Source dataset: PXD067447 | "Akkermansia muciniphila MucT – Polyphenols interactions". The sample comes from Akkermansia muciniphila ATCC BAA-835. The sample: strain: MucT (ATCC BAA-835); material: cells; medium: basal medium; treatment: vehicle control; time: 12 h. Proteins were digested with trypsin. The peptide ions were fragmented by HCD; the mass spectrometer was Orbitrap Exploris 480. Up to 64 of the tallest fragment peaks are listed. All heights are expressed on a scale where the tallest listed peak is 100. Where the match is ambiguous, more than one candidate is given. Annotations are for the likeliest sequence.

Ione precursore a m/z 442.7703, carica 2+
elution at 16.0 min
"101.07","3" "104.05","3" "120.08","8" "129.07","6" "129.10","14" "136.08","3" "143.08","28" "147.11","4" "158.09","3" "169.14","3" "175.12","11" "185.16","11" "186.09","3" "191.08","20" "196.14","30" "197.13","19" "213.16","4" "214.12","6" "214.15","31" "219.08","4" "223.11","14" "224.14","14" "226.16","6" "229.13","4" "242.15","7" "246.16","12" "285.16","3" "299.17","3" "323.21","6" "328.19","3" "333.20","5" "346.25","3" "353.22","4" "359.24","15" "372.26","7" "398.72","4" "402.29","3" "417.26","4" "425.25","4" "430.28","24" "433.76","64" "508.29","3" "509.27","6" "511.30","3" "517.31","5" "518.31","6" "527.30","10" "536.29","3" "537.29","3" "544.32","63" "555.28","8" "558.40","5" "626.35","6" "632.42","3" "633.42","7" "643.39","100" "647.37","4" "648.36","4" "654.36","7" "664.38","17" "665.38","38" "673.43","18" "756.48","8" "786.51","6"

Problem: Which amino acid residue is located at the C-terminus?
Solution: Arginine, i.e. R.

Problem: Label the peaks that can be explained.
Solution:
175.12: y1
246.16: y2
359.24: y3
430.28: y4
544.32: y5
643.39: y6
756.48: y7
242.15: b2
158.09: y1-NH3
229.13: y2-NH3
527.30: y5-NH3
224.14: b2-H2O
323.21: b3-H2O
508.29: b5-H2O
509.27: b5-NH3
101.07: a1
214.15: a2
433.76: precursor-H2O(2+)
185.16: IV-CO internal
186.09: NA internal
213.16: IV internal
214.12: VN internal
299.17: NAI internal

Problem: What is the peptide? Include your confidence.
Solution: QIVNAIAR (confidence 0.99)